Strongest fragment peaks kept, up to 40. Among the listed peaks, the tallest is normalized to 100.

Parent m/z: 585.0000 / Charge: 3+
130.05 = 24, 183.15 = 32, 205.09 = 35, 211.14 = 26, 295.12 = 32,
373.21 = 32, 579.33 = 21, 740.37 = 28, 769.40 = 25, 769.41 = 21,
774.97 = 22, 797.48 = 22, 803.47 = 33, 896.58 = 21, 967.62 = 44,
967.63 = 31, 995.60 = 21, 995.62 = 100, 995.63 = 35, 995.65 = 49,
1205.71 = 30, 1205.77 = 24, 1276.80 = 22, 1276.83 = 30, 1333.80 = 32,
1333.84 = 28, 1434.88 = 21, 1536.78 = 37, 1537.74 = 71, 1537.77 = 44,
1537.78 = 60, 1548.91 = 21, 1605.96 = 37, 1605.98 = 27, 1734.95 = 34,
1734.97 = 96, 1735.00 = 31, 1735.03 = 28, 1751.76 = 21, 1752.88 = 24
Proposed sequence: VGIKVDKGVVPLAGTNGE, probability 0.90
Mods: none | Elemental formula: C77H133N21O25 | Precursor error: +0.0 ppm | Cleavages seen: 8 of 17 | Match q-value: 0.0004 | Protein match: Fructose-bisphosphate aldolase A (ALDOA, P04075) | Position in protein: 105-122 | Species: Homo sapiens | Residues the ladder does not order: V1-G8, P11-L12
Matched peaks: b17 (1605.96) | b10 (995.63) | y2 (205.09) | b17²⁺ (803.47) | a10 (967.63) | b14 (1333.84) | y8-H2O (740.37) | y1-H2O (130.05) | b12 (1205.77) | b13 (1276.80) | b8 (797.48) | b16²⁺ (774.97) | b16 (1548.91) | prec-NH3³⁺ (579.33) | b15 (1434.88)

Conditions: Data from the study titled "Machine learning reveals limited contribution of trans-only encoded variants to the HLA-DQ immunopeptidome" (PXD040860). Sample origin: Homo sapiens. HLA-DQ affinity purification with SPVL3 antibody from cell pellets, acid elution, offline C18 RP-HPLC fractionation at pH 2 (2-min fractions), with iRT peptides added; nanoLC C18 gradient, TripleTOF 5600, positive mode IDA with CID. Protease: none. The peptides were measured on TripleTOF 5600.